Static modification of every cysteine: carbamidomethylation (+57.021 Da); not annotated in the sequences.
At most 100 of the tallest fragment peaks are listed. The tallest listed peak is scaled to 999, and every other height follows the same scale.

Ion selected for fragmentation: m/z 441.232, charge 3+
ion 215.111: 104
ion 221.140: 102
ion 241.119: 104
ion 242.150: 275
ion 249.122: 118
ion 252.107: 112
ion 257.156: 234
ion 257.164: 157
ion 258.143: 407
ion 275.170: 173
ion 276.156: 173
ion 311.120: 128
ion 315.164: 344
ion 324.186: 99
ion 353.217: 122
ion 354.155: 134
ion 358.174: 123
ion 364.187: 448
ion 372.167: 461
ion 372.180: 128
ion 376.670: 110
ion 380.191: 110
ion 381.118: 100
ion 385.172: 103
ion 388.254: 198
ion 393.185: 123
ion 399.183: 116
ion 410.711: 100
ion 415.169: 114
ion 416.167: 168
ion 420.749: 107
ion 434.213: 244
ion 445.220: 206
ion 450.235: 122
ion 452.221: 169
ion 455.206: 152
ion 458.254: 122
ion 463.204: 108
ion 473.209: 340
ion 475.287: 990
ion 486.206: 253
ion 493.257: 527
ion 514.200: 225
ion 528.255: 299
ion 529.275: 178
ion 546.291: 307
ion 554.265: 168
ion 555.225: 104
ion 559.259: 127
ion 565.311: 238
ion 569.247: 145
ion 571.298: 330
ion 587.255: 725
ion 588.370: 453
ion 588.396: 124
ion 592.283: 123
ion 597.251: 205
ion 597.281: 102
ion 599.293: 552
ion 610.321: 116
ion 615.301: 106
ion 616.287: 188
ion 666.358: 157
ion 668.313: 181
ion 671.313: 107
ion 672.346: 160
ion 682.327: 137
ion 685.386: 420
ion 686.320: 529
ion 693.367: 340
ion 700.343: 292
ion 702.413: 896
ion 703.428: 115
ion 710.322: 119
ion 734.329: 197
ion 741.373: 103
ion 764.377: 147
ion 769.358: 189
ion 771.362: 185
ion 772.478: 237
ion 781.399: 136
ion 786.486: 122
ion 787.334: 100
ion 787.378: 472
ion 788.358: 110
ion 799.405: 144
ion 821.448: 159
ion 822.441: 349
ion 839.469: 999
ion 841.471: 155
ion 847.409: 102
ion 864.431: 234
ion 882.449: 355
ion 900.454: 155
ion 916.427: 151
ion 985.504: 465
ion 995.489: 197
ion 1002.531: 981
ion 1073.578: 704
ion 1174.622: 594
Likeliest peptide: FTAYHNISLQK
Probability: 50%
Alternatives: FTAYHNLSLQK, 50%
Mass alone cannot separate the I and L versions.
Ions assigned (top candidate):
b_2+: 249.122
y_2-NH3+: 258.143
y_2+: 275.170
int NIS: 315.164
int AYH: 372.167
y_3+: 388.254
int YHN: 415.169
int HNIS: 452.221
y_4-NH3+: 458.254
y_4+: 475.287
int AYHN: 486.206
y_8-NH3++: 493.257
int YHNI: 528.255
y_5+: 588.370
y_6-NH3+: 685.386
y_6+: 702.413
b_6+: 734.329
y_7-NH3+: 822.441
y_7+: 839.469
b_7+: 847.409
b_8-H2O+: 916.427
y_8-NH3+: 985.504
y_8+: 1002.531
y_9+: 1073.578
y_10+: 1174.622

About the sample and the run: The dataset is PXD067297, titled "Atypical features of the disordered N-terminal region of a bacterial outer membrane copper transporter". Sample species: Caulobacter vibrioides NA1000. Conditions of this sample: strain: NA1000; medium: PYE. Enzyme used for proteolysis: trypsin. Instrument for these spectra: timsTOF Pro.